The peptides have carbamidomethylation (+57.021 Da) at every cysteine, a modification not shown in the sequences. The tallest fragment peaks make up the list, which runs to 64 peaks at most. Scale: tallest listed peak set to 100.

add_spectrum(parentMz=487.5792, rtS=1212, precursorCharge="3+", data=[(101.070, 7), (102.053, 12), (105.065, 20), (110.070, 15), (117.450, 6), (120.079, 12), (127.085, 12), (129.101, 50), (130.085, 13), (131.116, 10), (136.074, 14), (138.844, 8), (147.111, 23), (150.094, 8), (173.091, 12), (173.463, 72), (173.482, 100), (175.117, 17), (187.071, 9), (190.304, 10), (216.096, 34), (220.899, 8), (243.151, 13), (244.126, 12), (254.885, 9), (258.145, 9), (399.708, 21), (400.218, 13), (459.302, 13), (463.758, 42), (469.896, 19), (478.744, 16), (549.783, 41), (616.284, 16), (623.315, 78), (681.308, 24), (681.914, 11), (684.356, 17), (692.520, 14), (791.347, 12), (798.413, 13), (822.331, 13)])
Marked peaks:
ion	m/z
y(1) +R	175.117
y(4)^2+ +GRP	243.151
y(7) +PSE	798.413
y(7)^2+	399.708
y(8)^2+ +K	463.758
y(10)^2+ +GD	549.783
y(11)^2+ +F	623.315
b(2) +SQ	216.096
imm. Q	101.070
imm. E	102.053
imm. F	120.079
Matches:
1. SQFGDKPSEGRPR - very high
Elemental formula: C61H97N21O21
Monoisotopic mass: 1459.7168 Da
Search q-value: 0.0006
Precursor neutral mass: 1459.716 Da

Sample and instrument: The biological source of the sample is Labeo rohita. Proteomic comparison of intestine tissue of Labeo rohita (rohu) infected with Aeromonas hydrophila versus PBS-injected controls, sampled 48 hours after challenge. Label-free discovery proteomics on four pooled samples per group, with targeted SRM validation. Sample details: material: intestine tissue; treatment: vehicle (PBS injection); time: 48 hours post infection. Proteins were subjected to digestion with trypsin. Fragmentation was carried out by HCD, with Orbitrap Fusion as the instrument.